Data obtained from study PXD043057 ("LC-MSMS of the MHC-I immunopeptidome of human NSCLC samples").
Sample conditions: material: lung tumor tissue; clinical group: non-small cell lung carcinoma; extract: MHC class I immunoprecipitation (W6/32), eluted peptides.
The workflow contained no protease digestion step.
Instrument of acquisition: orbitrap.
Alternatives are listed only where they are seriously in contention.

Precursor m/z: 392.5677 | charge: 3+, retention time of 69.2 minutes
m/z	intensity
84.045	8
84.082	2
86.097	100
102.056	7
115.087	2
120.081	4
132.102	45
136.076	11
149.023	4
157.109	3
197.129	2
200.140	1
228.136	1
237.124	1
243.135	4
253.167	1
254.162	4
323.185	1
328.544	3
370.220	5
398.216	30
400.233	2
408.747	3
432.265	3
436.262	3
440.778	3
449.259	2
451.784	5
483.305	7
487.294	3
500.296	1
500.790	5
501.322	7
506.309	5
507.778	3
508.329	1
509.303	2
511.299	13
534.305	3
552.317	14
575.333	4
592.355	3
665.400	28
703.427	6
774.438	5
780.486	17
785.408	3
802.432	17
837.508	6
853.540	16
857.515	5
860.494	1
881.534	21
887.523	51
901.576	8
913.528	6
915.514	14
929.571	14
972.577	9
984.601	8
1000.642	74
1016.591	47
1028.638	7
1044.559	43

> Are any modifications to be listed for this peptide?
No modifications to list.

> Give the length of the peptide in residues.
It contains 10 residues.

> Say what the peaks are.
132.102 y(1) +L, 552.317 y(4) +RTY, 665.400 y(5) +I, 254.162 b(2) +RP, 398.216 b(4) +SG, 511.299 b(5) +L, 780.486 b(7) +IR, 881.534 b(8) +T, 534.305 y(4)-H2O, 323.185 b(3)-H2O, 432.265 b(8)-H2O++, 370.220 a(4), 483.305 a(5), 853.540 a(8), 86.097 immonium L/I, 136.076 immonium Y

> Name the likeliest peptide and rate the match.
RPSGLIRTYL
Chance of being right: 99%
Lower-ranked matches: none

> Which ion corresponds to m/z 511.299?
At m/z 511.299 the ion is b(5), which denotes the first 5 residues (RPSGL), charge 1+.

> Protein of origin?
Rho-related BTB domain-containing protein 3 (RHOBTB3, O94955), residues 20 to 29.